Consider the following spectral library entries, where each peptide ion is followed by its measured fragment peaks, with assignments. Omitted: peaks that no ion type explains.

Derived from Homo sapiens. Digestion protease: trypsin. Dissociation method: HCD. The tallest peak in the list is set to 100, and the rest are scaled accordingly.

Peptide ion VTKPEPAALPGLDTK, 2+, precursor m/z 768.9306
129.102 100 y1-H2O
130.086 6 y1-NH3
147.112 12 y1
169.097 6 int PA
173.128 7 a2
183.149 8 int LP-CO
199.107 6 int PE-CO
201.123 7 b2
211.144 8 int LP
227.102 12 int PE
230.149 25 y2-H2O
240.134 14 int PAA
248.160 16 y2
337.186 7 int KPE-H2O
353.217 11 int PAAL
355.195 6 int KPE
363.186 6 y3
383.192 12 int PGLD
466.230 8 int PEPAA
491.781 11 y10²⁺
579.313 11 int PEPAAL
604.829 5 y12²⁺
612.335 11 y6-H2O
630.344 72 y6
668.877 19 y13²⁺
743.423 8 y7
814.466 9 y8
982.556 43 y10
1190.634 5 y12-H2O
1208.648 65 y12
1289.702 5 b13
1290.699 5 b13 13C
Confidence in the match: confident

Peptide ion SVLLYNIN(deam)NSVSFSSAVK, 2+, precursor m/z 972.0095
129.102 8 y1-H2O
130.087 9 y1-NH3
136.076 17 immonium Y
147.113 12 y1
159.113 47 a2
187.108 75 b2
199.181 15 int LL-CO
200.140 5 int NI-CO
213.160 5 int VL
227.175 15 int LL
228.134 5 int NI
246.182 8 y2
249.160 8 int LY-CO
258.145 10 int SAV
277.155 11 int LY
278.114 15 int YN
282.181 21 b3-H2O
300.192 100 b3
317.220 7 y3
385.281 8 a4
391.199 13 int LYN
395.266 15 b4-H2O
404.250 12 y4
413.276 15 b4
491.283 19 y5
504.280 5 int LLYN
558.330 7 b5-H2O
638.353 12 y6
673.359 7 b6-NH3
725.383 34 y7
824.452 12 y8
911.484 10 y9
1025.526 16 y10
1123.529 7 y11-NH3
1140.556 41 y11
1253.638 13 y12
1367.684 18 y13
1530.749 12 y14
Confidence in the match: fairly confident

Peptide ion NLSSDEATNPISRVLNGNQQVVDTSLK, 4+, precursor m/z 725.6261
200.139 91 a2
211.107 8 b2-NH3
228.134 44 b2
245.077 6 int DE
315.167 6 b3
347.229 9 y3
419.142 5 int SSDE
448.276 33 y4
500.275 10 y9-H2O²⁺
563.304 33 y5
646.266 6 b6
662.373 100 y6
700.287 6 b7-NH3
708.387 6 y13²⁺
761.440 77 y7
800.346 7 b8-H2O
818.358 6 b8
870.960 7 y16-NH3²⁺
872.469 24 y8-NH3
879.482 13 y16²⁺
889.500 37 y8
932.402 6 b9
976.035 30 y18-NH3²⁺
984.549 44 y18²⁺
1000.537 7 y9-NH3
1017.552 8 y9
1033.060 6 y19-NH3²⁺
1041.575 10 y19²⁺
1092.093 7 y20²⁺
1188.621 5 y11
1285.650 6 y12-NH3
1302.670 8 y12
1484.740 6 b14
Confidence in the match: confident